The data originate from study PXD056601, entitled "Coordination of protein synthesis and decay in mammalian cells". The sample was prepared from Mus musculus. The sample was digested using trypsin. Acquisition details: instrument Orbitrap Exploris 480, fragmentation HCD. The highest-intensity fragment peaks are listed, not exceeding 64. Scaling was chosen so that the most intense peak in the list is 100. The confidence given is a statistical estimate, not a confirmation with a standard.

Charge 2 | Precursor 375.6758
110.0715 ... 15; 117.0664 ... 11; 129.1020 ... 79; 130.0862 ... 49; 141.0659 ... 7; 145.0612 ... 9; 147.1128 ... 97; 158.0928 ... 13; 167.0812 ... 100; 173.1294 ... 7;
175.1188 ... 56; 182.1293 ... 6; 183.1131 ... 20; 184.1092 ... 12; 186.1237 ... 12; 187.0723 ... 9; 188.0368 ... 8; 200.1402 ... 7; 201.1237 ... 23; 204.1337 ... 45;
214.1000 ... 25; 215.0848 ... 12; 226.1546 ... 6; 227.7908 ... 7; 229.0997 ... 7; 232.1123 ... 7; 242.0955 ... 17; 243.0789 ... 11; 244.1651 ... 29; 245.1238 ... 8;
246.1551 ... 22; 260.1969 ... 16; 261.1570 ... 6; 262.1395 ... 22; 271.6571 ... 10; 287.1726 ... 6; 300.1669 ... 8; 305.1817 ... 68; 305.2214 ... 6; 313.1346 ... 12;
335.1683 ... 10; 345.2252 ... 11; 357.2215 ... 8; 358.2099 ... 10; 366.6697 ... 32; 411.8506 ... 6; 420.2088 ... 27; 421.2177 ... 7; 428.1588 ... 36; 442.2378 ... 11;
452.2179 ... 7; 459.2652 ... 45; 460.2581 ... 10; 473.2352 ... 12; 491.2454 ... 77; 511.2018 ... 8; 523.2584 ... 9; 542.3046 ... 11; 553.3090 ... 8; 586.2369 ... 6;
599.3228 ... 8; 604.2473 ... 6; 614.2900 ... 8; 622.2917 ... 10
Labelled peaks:
147.1128 y1
204.1337 y2
305.1817 y3
420.2088 y4
491.2454 y5
622.2917 y6
129.1020 y1-H2O
130.0862 y1-NH3
186.1237 y2-H2O
287.1726 y3-H2O
473.2352 y5-H2O
242.0955 b2-H2O
243.0789 b2-NH3
313.1346 b3-H2O
428.1588 b4-H2O
232.1123 a2
366.6697 prec-H2O++
187.0723 int. AD
Putative IDs:
  QMADTGK (near certain, 99%)
Intensity explained: 48% | Backbone bonds with an ion: 6 of 6 | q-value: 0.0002 | From protein: Heterogeneous nuclear ribonucleoprotein U (Hnrnpu, Q8VEK3) | Protein positions: 521-527 | Observed mass: 749.337 Da